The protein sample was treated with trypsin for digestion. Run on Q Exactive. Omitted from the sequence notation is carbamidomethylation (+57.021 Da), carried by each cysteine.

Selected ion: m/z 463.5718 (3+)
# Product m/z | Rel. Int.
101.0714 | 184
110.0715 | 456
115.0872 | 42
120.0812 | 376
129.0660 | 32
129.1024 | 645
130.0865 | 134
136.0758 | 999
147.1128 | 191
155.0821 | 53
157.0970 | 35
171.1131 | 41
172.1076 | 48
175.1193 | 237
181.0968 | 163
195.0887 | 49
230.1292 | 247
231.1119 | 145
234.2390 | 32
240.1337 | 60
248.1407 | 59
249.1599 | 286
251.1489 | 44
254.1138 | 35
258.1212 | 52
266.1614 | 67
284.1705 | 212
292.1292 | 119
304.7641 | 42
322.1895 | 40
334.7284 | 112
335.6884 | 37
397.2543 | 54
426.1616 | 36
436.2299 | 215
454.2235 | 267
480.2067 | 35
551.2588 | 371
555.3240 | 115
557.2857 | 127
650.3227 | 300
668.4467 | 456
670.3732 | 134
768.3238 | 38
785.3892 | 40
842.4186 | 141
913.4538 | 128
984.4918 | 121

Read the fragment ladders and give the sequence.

The precursor, m/z 463.5718 with charge state 3+, has neutral mass 1387.694 Da.

y series, reading in from the C-terminus, initial value water plus a proton (19.018):
y1 147.1128: +128.0950 = K
y2 284.1705: +137.0577 = H
y3 397.2543: +113.0838 = L/I
y4 557.2857: +160.0314 = C(+57.02)
y5 670.3732: +113.0875 = L/I
y6 785.3892: +115.0160 = D
y7 842.4186: +57.0294 = G
y8 913.4538: +71.0352 = A
y9 984.4918: +71.0380 = A
From the final y ion to the whole peptide (MH+): 404.21 = a gap of unknown composition

Together the steps give [404.21 Da]AAGDLCLHK, with each open stretch written as its mass. L stands for leucine or isoleucine, which have the same mass.

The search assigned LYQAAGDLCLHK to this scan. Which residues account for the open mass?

LYQ accounts for the 404.21 gap (calc. 404.206).
Whole peptide: calculated 1387.692 Da, measured 1387.694.

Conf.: secure, 99%
Fragment assignments: y1 147.1128, y2 284.1705, y3 397.2543, y4 557.2857, y5 670.3732, y5++ 335.6884, y6 785.3892, y7 842.4186, y8 913.4538, y9 984.4918, y1-H2O 129.1024, y1-NH3 130.0865, y2-H2O 266.1614, a2 249.1599, imm(Q) 101.0714, imm(H) 110.0715, imm(Y) 136.0758